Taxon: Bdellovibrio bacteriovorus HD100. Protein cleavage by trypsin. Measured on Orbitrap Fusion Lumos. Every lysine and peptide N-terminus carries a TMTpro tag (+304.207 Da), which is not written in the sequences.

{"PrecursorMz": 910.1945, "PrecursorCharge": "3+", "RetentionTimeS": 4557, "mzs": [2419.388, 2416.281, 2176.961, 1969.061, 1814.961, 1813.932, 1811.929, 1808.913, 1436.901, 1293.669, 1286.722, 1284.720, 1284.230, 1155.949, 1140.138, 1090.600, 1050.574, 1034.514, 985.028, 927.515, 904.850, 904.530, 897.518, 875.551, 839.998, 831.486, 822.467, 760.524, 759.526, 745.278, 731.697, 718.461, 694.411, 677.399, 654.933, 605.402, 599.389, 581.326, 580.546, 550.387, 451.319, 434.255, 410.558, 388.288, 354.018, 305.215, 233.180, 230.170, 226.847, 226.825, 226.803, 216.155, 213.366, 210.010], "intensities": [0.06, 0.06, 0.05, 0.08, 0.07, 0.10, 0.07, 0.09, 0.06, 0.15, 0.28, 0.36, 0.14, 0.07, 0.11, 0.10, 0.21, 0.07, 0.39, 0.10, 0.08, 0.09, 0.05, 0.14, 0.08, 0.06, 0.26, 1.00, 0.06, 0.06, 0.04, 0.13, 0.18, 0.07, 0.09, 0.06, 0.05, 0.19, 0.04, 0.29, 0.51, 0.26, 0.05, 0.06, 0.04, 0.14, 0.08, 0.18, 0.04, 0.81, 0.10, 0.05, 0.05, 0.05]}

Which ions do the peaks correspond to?
* 451.319 = y1 +K
* 550.387 = y2 +V
* 760.524 = y4 +PI
* 875.551 = y5 +D
* 718.461 = y7++ +QK
* 839.998 = y9++ +QD
* 897.518 = y10++ +D
* 434.255 = b1 +E
* 581.326 = b2 +F
* 694.411 = b3 +L
* 822.467 = b4 +Q
* 1050.574 = b6 +LD
* 1293.669 = b8 +QD
* 927.515 = b10++ +QK
* 1969.061 = b11 +D
* 985.028 = b11++
* 831.486 = y9-NH3++
* 904.530 = precursor-NH3+++
* 305.215 = tag ion

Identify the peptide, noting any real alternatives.
EFLQLDQDQKDPIVK
Match probability: 0.99
Alternative assignments: none in contention

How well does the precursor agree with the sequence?
That is an error of -0.4 ppm, since the calculated m/z is 910.1949.

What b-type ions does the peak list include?
b1, b2, b3, b4, b6, b8, b10 and b11.

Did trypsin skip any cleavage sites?
The peptide has 1, after K10.

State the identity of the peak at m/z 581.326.
Identity of m/z 581.326: b2 - the first 2 residues (EF), charge 1+.